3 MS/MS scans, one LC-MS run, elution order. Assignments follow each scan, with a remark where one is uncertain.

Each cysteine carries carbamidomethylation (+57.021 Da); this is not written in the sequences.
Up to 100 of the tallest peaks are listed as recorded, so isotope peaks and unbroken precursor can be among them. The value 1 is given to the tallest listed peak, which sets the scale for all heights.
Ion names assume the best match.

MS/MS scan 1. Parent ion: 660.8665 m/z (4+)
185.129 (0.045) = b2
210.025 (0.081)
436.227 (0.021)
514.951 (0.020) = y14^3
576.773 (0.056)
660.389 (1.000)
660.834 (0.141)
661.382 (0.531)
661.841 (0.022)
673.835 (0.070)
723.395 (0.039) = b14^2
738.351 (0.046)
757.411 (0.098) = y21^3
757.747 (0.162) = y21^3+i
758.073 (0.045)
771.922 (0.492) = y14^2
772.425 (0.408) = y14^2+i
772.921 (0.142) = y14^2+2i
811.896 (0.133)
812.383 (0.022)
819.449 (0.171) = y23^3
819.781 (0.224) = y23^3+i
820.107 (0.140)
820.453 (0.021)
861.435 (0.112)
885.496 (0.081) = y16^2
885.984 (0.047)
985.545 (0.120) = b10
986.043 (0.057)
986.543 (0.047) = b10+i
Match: AISVN[Deamidated]GKTVNIPSYQVRPGDVVAVR, weak, 60%; AISVNGKTVN[Deamidated]IPSYQVRPGDVVAVR, very weak, 15%
The peaks do not settle the modification site.

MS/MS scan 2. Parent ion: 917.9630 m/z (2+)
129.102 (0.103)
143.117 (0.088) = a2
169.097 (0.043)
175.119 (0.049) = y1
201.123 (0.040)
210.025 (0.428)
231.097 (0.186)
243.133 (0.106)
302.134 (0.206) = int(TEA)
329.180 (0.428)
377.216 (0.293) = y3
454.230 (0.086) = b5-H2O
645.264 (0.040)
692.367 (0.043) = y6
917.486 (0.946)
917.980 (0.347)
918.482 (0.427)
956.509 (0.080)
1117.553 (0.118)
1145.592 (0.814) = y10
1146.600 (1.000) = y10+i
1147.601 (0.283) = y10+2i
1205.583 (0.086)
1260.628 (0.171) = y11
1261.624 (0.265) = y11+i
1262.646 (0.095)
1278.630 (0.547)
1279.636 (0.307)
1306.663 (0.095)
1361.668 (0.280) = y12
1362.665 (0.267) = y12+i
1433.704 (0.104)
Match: AVTEATDPDQIMAITTR at M+2, strong, 90%
Elemental formula: C76H129N21O29S
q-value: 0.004
From protein: histidine kinase (PP_3651, Q88GR7)
Location: 167-183
Taxon: Pseudomonas putida

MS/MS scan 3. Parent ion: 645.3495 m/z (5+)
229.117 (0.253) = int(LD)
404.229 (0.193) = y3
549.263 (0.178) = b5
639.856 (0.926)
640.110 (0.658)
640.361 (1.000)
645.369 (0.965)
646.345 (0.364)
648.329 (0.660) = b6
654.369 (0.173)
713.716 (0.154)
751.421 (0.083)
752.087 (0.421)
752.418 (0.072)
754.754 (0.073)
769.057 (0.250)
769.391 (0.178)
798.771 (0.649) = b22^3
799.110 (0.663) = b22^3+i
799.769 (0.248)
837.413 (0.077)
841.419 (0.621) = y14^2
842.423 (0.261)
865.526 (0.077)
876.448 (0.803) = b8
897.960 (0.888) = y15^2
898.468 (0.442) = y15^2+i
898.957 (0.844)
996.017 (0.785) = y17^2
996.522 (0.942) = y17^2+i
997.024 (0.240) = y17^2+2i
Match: AKYDAVLDILQPVLDVQRPDGSFYLWAK at M+2, strong, 90%
Elemental formula: C151H230N36O42
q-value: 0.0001
From protein: N-succinyl-L,L-diaminopimelate aminotransferase alternative (dapC, Q88MI3)
Location: 306-333
Taxon: Pseudomonas putida

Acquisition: In terms of species, the sample is from Pseudomonas putida KT2440. Conditions of this sample: strain: PaW85 (KT2440 isogenic); material: whole cells; genotype: wild type; medium: M9 glucose + casamino acids; time: mid-log phase. Cleavage enzyme: trypsin. Instrument of acquisition: LTQ Orbitrap XL.